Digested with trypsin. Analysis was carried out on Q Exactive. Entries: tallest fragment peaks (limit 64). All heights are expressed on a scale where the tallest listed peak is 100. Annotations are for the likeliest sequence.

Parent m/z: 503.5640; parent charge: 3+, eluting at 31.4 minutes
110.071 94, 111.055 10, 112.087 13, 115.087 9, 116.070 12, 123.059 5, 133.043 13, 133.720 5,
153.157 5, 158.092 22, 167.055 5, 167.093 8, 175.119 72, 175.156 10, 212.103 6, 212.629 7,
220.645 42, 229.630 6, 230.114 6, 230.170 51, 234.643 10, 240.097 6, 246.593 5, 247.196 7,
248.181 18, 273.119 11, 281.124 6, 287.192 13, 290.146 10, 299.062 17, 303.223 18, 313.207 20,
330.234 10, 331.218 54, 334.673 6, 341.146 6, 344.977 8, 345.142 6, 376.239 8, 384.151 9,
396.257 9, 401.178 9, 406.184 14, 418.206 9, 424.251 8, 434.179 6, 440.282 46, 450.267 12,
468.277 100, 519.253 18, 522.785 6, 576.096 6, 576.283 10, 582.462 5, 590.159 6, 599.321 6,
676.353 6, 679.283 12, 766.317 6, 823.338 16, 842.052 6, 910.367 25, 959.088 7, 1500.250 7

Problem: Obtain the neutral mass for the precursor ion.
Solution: 1507.670 Da, which is the difference m/z − 1.00728 multiplied by 3.

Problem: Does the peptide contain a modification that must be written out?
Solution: Yes. What should be reported: a TMT 6/10/11-plex tag on the N-terminus and carbamidomethylation on C7.

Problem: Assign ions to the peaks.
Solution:
110.071 → Imm-H
112.087 → Imm-R-NH3
133.043 → Imm-C(cam)
158.092 → y1-NH3
175.119 → y1
212.103 → int(TQ-H2O)
230.114 → int(TQ)
230.170 → whole tag
234.643 → b2(2+)
273.119 → y2-NH3
290.146 → y2
303.223 → a1
331.218 → b1
334.673 → b4-H2O(2+)
345.142 → int(TQD)
401.178 → y3-NH3
418.206 → y3
440.282 → a2
450.267 → b2-H2O
468.277 → b2
519.253 → y4
599.321 → b3
679.283 → y5
766.317 → y6
823.338 → y7
910.367 → y8

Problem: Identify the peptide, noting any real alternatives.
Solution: (tmt)-THMSGSC(cam)TQDR, probability 0.99

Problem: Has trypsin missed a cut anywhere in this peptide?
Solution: No, none.

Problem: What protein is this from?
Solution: Zinc finger CCHC domain-containing protein 3 (ZCCHC3, Q9NUD5), residues 342 to 352.

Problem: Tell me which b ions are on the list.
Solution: b1, b2 and b3.

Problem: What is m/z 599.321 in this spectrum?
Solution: Ion b3 is the peak at m/z 599.321: the first 3 residues (THM), charge 1+.